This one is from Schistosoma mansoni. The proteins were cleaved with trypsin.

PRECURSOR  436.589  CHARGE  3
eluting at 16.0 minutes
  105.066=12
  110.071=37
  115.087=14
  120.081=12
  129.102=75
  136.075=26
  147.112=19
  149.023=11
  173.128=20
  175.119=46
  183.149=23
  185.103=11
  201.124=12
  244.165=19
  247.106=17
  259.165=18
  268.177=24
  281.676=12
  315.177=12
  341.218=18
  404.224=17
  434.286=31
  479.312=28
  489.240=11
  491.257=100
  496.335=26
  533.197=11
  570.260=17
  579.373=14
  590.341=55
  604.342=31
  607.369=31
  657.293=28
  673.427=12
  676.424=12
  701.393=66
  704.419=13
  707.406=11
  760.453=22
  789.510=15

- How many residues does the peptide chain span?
  Residue count: 12.

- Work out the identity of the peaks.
  LS-CO internal 173.128, y1 175.119, LS internal 201.124, b2-NH3 268.177, y3-H2O 315.177, y4 404.224, b4 479.312, y5 491.257, a5 579.373, y11++ 590.341, y6 604.342, b5 607.369, a6 676.424, y7 701.393, b6 704.419

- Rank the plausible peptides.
  - KRPPQPLSAASR (confidence 99%)